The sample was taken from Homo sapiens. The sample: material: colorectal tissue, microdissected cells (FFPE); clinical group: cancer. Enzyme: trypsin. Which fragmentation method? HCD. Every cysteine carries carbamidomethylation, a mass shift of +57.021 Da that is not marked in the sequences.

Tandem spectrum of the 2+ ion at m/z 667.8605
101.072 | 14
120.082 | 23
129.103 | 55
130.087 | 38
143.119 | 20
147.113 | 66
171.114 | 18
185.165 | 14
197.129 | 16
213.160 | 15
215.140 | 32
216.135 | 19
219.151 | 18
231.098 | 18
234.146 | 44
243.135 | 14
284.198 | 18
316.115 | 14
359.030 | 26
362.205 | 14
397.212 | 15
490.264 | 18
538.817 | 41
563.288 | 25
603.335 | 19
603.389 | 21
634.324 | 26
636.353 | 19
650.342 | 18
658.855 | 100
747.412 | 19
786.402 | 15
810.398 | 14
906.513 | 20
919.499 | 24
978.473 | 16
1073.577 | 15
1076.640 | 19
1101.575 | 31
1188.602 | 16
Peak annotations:
120.082 → imm. F
129.103 → y1-H2O
130.087 → y1-NH3
143.119 → internal-GL-CO
147.113 → y1
171.114 → internal-GL
216.135 → y2-H2O
231.098 → a2
234.146 → y2
316.115 → b3
362.205 → y4
490.264 → y6
538.817 → y11++
658.855 → parent-H2O++
906.513 → y9
1073.577 → a11
1101.575 → b11
1188.602 → b12
Top candidate: EEGLFRIGAGASK
P(correct): 0.99
Mods: none | Elemental formula: C58H95N17O19 | Mass error: +5.6 ppm | Explained intensity: 58% | Protein match: Rho GTPase-activating protein 17 (ARHGAP17, Q68EM7) | Measured neutral mass: 1333.706 Da